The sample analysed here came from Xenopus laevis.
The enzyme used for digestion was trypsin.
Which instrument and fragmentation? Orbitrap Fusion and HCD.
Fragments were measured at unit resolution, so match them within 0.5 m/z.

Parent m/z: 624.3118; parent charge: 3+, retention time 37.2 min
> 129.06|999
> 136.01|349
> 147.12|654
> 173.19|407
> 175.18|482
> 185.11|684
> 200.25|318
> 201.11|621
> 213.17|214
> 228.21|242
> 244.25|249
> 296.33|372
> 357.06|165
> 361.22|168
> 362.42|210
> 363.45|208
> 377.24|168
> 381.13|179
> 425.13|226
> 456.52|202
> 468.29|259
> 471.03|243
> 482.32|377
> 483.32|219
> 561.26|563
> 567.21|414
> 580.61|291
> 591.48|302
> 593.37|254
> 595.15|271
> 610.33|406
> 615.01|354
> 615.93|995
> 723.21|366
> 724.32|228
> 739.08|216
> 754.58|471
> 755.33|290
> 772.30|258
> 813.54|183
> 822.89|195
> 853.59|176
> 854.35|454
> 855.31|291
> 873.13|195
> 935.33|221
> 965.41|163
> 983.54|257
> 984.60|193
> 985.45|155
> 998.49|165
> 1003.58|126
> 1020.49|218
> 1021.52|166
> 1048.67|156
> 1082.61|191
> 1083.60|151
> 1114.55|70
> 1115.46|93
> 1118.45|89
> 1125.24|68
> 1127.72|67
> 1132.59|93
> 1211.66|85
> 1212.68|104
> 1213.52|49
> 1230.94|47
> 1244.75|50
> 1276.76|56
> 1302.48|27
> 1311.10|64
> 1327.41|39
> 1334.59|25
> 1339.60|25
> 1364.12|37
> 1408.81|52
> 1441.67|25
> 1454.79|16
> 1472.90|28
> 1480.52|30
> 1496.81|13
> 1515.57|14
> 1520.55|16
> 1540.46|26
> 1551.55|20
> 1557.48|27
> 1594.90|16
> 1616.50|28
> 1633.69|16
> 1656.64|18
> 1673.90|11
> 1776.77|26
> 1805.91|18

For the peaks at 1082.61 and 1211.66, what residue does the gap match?
It works out to 129.05, which fits glutamate (E) (residue mass 129.04).

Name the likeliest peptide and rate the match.
QTNSTKEVEMLQTSFK, probability 99%

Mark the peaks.
m/z 129.06: y1-H2O
m/z 147.12: y1
m/z 213.17: b2-NH3
m/z 362.42: y6++
m/z 381.13: y3
m/z 482.32: y4
m/z 593.37: y5-NH3
m/z 610.33: y5
m/z 772.30: b7-NH3
m/z 854.35: y7
m/z 855.31: y7 13C
m/z 983.54: y8
m/z 984.60: y8 13C
m/z 1082.61: y9
m/z 1083.60: y9 13C
m/z 1211.66: y10
m/z 1339.60: y11